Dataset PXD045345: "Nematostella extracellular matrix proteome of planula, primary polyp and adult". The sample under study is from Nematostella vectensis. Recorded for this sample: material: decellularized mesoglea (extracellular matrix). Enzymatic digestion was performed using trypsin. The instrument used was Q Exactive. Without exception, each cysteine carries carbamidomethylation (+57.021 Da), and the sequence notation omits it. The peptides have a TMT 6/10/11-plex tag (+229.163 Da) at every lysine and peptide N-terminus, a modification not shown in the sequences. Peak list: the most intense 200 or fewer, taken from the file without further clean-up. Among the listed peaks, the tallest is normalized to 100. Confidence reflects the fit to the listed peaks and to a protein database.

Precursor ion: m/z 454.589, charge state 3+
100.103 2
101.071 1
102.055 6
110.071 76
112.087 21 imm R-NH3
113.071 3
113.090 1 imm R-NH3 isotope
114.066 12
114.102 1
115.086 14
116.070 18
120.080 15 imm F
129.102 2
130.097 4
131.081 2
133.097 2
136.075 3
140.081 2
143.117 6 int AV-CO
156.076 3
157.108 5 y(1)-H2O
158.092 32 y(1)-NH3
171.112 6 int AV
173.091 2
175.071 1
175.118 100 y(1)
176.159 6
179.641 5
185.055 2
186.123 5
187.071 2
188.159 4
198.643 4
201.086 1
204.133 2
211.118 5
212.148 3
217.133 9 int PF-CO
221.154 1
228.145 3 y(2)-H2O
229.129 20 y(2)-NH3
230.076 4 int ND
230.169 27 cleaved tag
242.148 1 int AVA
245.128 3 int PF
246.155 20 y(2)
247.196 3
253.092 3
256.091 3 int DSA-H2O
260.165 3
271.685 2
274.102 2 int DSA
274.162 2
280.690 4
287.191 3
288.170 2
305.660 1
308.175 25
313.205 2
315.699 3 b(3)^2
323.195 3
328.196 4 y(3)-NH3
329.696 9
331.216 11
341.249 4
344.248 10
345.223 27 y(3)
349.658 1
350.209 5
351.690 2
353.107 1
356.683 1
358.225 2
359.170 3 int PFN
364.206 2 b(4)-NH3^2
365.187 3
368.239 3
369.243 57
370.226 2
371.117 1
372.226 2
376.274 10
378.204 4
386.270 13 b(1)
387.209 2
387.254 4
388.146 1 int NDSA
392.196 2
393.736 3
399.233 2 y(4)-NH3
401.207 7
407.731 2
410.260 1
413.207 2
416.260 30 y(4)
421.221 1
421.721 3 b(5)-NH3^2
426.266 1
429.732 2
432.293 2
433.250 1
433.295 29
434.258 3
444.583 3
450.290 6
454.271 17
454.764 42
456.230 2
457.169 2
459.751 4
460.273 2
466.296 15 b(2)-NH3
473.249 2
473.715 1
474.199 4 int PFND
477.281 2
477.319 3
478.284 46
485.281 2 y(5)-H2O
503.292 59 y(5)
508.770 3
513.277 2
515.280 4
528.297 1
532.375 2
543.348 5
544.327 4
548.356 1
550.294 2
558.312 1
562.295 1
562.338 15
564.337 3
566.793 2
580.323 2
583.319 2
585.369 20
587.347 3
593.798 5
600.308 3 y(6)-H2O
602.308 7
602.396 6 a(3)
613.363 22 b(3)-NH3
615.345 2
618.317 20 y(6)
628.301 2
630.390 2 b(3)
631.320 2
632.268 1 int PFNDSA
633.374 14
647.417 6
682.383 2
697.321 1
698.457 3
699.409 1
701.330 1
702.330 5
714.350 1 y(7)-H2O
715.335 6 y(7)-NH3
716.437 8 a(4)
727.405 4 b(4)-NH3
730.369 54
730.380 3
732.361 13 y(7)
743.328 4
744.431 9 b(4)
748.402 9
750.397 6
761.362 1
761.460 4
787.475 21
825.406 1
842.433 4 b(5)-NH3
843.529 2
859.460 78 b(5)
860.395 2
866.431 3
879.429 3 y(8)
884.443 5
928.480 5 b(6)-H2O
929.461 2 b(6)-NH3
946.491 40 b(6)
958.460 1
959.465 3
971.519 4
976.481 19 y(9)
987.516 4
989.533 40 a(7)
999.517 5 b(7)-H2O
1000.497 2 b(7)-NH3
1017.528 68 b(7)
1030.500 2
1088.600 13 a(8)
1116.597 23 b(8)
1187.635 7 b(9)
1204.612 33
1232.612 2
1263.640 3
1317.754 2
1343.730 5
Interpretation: RPFNDSAVAR
How sure: 0.99
Other contenders: none close
Modified residues: only the fixed ones
Monoisotopic mass: 1360.7414 Da
Cleavages seen: 9 of 9